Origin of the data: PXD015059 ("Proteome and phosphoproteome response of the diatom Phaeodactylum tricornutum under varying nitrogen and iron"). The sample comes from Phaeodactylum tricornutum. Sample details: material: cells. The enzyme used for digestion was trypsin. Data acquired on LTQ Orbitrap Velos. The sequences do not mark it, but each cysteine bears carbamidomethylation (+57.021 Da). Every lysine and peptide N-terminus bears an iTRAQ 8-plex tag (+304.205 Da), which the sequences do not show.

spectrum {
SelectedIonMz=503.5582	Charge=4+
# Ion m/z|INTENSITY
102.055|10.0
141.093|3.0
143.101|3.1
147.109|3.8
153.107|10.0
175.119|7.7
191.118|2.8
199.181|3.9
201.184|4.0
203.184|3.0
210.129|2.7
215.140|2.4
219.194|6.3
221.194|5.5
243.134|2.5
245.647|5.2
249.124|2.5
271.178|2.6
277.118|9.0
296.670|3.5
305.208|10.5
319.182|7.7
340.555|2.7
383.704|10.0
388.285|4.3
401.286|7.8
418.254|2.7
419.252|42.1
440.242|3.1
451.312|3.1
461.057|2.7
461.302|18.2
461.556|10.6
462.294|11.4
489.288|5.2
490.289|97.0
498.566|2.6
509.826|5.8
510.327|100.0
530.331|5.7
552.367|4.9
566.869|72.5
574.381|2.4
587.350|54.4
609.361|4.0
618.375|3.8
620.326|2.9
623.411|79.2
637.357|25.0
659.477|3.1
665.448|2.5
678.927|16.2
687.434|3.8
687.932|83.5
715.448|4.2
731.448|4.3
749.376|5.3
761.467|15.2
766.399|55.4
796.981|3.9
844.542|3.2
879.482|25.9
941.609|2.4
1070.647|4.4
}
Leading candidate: NAFELIKGELLR - very strong
Mods: only the fixed ones | Elemental formula: C78[13C]14H155N23[15N]2O24 | Precursor error: -2.5 ppm | Matched intensity: 81% | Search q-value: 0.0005 | Order not shown by the fragments: none
Peak labels: 510.33: y6++; 490.29: b2; 687.93: y9++; 623.41: y8++; 566.87: y7++; 766.40: b4; 587.35: y5; 419.25: b1; 879.48: b5; 637.36: b3; 678.93: y9-H2O++; 761.47: y10++; 462.29: a2; 102.06: imm. E; 277.12: int. FE; 401.29: y3; 175.12: y1; 530.33: y4; 749.38: b4-NH3; 609.36: a3; 796.98: y11++; 659.48: int. LIK; 620.33: b3-NH3; 340.56: y6+++; 271.18: y2-NH3; 249.12: int. FE-CO; 243.13: int. EL; 215.14: int. EL-CO